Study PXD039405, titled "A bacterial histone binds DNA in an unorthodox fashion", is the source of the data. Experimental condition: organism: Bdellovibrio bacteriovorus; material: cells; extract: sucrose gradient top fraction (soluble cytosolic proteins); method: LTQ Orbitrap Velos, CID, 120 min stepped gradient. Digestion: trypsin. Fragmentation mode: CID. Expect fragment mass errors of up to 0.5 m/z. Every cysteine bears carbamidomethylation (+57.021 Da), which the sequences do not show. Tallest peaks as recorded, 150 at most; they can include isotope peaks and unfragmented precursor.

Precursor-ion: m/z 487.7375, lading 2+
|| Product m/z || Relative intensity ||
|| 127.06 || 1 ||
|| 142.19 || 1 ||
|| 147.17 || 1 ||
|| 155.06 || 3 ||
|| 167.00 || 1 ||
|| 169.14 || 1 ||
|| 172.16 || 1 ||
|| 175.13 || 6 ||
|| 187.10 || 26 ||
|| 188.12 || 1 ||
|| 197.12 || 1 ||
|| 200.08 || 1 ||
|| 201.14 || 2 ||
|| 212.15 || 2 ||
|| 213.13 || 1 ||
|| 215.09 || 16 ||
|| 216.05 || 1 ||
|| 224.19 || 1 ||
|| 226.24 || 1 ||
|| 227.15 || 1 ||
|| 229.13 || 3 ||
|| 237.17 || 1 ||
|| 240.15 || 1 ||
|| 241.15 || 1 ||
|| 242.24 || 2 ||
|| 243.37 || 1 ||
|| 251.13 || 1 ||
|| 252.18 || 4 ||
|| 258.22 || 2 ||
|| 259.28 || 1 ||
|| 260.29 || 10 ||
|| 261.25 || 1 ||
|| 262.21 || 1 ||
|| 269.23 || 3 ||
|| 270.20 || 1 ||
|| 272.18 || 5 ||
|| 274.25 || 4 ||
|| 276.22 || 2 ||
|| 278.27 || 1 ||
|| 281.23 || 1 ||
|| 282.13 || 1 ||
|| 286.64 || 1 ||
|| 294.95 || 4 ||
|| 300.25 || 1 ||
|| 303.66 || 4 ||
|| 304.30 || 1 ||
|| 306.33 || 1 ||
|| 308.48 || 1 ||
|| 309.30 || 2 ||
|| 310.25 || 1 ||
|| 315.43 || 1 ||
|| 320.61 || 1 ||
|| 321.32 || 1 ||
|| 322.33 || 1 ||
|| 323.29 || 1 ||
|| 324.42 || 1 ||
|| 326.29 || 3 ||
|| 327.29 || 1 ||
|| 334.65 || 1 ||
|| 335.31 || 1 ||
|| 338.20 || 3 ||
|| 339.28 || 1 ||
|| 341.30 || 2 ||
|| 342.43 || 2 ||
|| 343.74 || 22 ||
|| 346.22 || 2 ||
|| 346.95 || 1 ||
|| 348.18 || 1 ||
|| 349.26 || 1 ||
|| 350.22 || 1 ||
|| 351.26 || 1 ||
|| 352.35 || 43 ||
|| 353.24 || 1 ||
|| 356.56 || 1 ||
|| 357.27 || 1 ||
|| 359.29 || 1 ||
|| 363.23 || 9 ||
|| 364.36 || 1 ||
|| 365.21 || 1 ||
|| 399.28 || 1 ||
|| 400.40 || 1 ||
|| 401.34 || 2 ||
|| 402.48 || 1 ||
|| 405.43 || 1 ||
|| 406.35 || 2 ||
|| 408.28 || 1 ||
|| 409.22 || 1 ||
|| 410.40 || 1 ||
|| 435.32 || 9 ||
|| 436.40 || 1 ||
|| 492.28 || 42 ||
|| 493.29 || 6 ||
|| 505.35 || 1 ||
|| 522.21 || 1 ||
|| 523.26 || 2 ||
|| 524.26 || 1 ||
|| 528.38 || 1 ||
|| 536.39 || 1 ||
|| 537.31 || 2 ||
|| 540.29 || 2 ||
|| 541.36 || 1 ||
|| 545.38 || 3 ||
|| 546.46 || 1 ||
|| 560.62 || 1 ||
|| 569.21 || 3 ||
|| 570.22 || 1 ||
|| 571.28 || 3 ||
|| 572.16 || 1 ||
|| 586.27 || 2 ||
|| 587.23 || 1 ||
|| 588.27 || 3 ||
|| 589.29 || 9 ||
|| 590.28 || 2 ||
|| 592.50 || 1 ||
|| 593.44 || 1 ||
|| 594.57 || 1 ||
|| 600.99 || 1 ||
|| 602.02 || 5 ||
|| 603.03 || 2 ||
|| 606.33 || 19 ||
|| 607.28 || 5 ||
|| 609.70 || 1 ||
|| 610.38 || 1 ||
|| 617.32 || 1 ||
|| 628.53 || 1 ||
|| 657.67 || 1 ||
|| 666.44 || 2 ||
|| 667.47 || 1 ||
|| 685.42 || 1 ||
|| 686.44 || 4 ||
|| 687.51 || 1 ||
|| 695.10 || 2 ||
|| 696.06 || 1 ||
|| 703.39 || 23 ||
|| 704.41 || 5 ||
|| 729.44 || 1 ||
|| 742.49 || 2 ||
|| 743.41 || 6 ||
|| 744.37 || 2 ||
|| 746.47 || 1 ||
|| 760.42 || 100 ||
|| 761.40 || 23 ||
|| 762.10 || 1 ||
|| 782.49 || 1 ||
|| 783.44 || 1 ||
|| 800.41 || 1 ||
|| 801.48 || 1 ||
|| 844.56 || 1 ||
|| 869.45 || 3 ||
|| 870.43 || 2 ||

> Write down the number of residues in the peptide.
It contains 9 residues.

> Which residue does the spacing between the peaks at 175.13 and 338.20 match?
Gap 163.07: tyrosine (Y), residue mass 163.06.

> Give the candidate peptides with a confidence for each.
DVGPNGPYR
Confidence in the match: 99%
Next best: none

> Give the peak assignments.
175.13 is y1, 187.10 is a2, 215.09 is b2, 272.18 is b3, 303.66 is y5 2+, 338.20 is y2, 352.35 is y6 2+, 435.32 is y3, 436.40 is y3 M+1, 492.28 is y4, 493.29 is y4 M+1, 588.27 is y5-H2O, 589.29 is y5-NH3, 590.28 is y5-NH3 M+1, 606.33 is y5, 607.28 is y5 M+1, 686.44 is y6-NH3, 687.51 is y6-NH3 M+1, 703.39 is y6, 704.41 is y6 M+1, 743.41 is y7-NH3, 744.37 is y7-NH3 M+1, 760.42 is y7, 761.40 is y7 M+1

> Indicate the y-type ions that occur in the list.
y1, y2, y3, y4, y5, y6 and y7.